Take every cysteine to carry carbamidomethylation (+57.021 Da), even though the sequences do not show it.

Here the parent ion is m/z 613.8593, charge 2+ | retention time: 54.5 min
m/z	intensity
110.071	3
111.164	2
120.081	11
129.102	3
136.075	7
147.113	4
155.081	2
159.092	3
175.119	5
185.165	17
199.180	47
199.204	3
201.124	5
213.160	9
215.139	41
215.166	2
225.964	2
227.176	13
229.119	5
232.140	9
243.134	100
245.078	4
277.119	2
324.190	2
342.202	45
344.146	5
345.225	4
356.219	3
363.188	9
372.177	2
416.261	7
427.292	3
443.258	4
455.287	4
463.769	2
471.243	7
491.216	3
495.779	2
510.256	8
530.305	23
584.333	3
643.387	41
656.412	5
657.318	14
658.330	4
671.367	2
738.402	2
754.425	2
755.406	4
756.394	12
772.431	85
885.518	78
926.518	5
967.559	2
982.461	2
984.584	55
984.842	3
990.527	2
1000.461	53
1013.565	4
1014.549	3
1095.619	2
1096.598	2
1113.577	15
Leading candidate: LEVIELNALGR 0.99
Modified residues: none; Theoretical neutral mass: 1225.7030 Da; Error: +0.8 ppm; Cleavages seen: 9 of 10; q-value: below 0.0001; Residues the ladder does not order: L1-E2
What each peak is:
110.071	3	none
111.164	2	none
120.081	11	none
129.102	3	none
136.075	7	none
147.113	4	none
155.081	2	none
159.092	3	none
175.119	5	y1
185.165	17	int(VI-CO)
199.180	47	none
199.204	3	none
201.124	5	int(EV-CO)
213.160	9	int(VI)
215.139	41	a2
215.166	2	none
225.964	2	none
227.176	13	none
229.119	5	int(EV)
232.140	9	y2
243.134	100	b2
245.078	4	none
277.119	2	none
324.190	2	b3-H2O
342.202	45	b3
344.146	5	none
345.225	4	y3
356.219	3	int(IEL)
363.188	9	none
372.177	2	none
416.261	7	y4
427.292	3	a4
443.258	4	y8^2
455.287	4	b4
463.769	2	none
471.243	7	none
491.216	3	none
495.779	2	none
510.256	8	none
530.305	23	y5
584.333	3	b5
643.387	41	y6
656.412	5	none
657.318	14	none
658.330	4	none
671.367	2	none
738.402	2	none
754.425	2	y7-H2O
755.406	4	y7-NH3
756.394	12	none
772.431	85	y7
885.518	78	y8
926.518	5	none
967.559	2	y9-NH3
982.461	2	none
984.584	55	y9
984.842	3	none
990.527	2	none
1000.461	53	none
1013.565	4	none
1014.549	3	none
1095.619	2	y10-H2O
1096.598	2	y10-NH3
1113.577	15	none
Further peaks fit a co-eluting peptide: LLDEVFFSEK (2+, m/z 613.82): 147.113 [y1] | 227.176 [b2] | 363.188 [y3] | 471.243 [b4] | 510.256 [y4] | 756.394 [y6] | 1000.461 [y8]

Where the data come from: Source organism: Scophthalmus maximus. The sample: material: liver lipid droplets; time: 48 hours post-injection; treatment: PBS injection (control). The sample was digested using trypsin. The spectra come from Q Exactive HF, and fragmentation was by HCD.